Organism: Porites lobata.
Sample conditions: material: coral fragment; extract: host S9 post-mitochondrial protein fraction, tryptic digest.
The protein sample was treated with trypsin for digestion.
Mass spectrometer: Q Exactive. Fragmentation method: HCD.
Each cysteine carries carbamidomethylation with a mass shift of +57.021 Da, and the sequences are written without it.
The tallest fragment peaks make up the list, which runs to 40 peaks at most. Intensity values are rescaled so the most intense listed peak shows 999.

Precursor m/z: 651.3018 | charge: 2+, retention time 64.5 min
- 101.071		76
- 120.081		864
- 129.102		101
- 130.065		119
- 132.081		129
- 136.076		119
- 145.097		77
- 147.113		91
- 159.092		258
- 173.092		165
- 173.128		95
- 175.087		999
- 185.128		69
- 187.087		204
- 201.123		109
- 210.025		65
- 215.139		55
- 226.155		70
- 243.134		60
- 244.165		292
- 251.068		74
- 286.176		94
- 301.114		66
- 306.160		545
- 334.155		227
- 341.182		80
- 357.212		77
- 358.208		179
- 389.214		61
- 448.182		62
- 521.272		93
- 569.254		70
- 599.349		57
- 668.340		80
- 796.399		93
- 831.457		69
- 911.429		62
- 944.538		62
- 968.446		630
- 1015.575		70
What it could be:
1. FWGDQFYNPK, almost certain, 99%
PTMs: none
Share of listed intensity explained: 60%
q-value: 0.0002
Protein match: Tr-type G domain-containing protein (PLOB_00020036, A0ABN8RKH9)
Protein's organism: Porites lobata
Precursor neutral mass: 1300.589 Da
Stretches of unproven order: F1-W2
Fragment ions: 101.071 imm. Q | 120.081 imm. F | 129.102 y1-H2O+ | 136.076 imm. Y | 147.113 y1+ | 159.092 imm. W | 226.155 y2-H2O+ | 244.165 y2+ | 301.114 internal-GDQ | 306.160 a2+ | 334.155 b2+ | 341.182 y3-NH3+ | 358.208 y3+ | 448.182 internal-GDQF | 521.272 y4+ | 569.254 y9-NH3++ | 668.340 y5+ | 796.399 y6+ | 911.429 y7+ | 968.446 y8+